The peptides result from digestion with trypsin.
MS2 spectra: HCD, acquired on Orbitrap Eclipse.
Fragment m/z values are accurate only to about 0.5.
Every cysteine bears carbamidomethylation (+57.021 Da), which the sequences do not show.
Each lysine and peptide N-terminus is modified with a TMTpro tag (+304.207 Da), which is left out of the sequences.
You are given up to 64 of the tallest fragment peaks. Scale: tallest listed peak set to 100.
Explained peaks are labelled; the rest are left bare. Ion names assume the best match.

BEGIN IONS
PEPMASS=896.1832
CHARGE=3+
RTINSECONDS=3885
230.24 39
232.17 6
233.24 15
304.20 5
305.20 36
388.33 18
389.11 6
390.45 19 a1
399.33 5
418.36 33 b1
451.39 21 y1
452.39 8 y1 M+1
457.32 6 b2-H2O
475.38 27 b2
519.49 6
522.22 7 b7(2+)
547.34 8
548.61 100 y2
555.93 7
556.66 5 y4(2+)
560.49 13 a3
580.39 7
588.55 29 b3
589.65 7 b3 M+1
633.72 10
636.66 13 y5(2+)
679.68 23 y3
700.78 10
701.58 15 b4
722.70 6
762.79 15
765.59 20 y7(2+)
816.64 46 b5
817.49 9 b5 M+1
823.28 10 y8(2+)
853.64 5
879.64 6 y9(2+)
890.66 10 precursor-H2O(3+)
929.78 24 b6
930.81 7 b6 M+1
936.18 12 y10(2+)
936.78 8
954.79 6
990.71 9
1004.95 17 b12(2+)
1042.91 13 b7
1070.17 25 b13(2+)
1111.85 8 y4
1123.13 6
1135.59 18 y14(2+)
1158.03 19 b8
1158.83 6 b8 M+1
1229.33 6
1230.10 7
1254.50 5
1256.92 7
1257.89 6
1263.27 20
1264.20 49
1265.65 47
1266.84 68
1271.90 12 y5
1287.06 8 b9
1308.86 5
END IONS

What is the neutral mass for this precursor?
2685.528 Da, calculated as (m/z − 1.00728) × 3.

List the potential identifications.
LGILDLLDEECKMPK 99%

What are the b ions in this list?
b1, b2, b3, b4, b5, b6, b7, b8, b9, b12 and b13.

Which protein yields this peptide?
Unconventional myosin-Va (Myo5a, Q99104), residues 503 to 517.